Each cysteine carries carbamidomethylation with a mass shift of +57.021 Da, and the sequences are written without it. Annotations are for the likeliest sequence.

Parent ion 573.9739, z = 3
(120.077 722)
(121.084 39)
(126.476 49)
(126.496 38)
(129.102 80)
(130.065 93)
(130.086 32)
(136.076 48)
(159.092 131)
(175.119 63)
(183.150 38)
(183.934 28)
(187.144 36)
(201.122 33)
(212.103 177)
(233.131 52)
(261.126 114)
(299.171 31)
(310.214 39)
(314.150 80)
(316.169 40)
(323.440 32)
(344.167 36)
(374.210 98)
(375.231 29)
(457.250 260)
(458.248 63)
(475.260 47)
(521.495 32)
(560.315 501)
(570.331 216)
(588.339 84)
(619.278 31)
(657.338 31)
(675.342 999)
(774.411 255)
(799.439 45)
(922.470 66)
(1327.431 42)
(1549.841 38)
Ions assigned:
- y6, 675.342
- y5, 560.315
- b4-H2O, 457.250
- y7, 774.411
- b5-H2O, 570.331
- int(PN), 212.103
- b2, 261.126
- b3, 374.210
- b5, 588.339
- y1, 175.119
- a2, 233.131
- b4, 475.260
- b7, 799.439
- b3-CH4SO, 310.214
- int(LS), 201.122
- int(GQL), 299.171
- y3, 375.231
Best candidate: M(ox)ILTLPNFVDGQLSR 99%
Calculated mass: 1718.9025 Da
Intensity explained: 63%
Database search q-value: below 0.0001
Protein match: Uncharacterized protein (SMACR_07351, A0A8S8ZNR5)
Location: 437-451
Protein's organism: Sordaria macrospora
Measured neutral mass: 1718.900 Da

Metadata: Taxon: Sordaria macrospora. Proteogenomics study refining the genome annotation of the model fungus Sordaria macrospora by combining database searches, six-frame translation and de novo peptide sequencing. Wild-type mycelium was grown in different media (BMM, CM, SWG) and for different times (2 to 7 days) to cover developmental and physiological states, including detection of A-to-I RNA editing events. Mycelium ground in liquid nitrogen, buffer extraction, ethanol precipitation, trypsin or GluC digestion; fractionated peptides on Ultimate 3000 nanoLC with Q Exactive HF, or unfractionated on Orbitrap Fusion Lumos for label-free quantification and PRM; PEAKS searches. Sample details: strain: R19027 (wild type); genotype: wild type; genome: PRJNA391581; material: mycelium; time: 7 days; medium: BMM liquid medium; method: trypsin digestion, pH 8. The protein sample was treated with trypsin for digestion.